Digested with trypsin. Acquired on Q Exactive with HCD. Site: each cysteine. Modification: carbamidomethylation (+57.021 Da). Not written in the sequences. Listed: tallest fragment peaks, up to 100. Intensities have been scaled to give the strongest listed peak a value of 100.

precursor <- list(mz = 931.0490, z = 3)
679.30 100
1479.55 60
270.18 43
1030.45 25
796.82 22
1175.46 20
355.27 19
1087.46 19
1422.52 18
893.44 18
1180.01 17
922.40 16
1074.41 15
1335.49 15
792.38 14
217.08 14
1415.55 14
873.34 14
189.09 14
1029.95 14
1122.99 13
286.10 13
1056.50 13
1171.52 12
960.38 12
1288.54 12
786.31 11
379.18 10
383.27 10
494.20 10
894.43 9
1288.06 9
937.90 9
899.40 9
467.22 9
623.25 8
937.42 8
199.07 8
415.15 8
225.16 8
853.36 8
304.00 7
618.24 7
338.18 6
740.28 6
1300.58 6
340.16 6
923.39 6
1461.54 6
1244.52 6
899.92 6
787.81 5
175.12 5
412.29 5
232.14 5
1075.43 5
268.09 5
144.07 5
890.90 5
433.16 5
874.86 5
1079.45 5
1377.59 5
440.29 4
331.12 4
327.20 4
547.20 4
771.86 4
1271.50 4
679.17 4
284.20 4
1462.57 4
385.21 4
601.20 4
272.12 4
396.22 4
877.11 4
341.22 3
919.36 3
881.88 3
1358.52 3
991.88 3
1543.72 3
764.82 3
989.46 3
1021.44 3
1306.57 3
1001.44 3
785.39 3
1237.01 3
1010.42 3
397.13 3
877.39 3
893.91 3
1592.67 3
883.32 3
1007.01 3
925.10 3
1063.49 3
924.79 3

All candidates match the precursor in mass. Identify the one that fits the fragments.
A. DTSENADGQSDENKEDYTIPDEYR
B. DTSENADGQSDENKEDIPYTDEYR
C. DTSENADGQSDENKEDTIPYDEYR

Answer: A
Looking at matched b and y ions, we get 24 for A, 20 for B and 20 for C.

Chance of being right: 0.90
Marked peaks: 679.30 is y5, 1030.45 is y17(2+) isotope, 1087.46 is y18(2+), 893.44 is y7, 1180.01 is y20(2+), 792.38 is y6, 217.08 is b2, 189.09 is a2, 1029.95 is y17(2+), 1122.99 is y19(2+), 286.10 is b3-18, 1056.50 is y8, 1171.52 is y9, 1288.06 is y22(2+), 467.22 is y3, 937.42 is y15(2+), 199.07 is b2-18, 415.15 is b4-18, 618.24 is b6, 338.18 is y2, 1300.58 is y10, 340.16 is y5(2+), 1244.52 is y21(2+), 175.12 is y1, 433.16 is b4, 331.12 is internal SEN, 547.20 is b5, 771.86 is y12(2+), 601.20 is b6-17, 991.88 is b18-17(2+), 1021.44 is y17-17(2+), 1001.44 is y16(2+), 893.91 is y14(2+)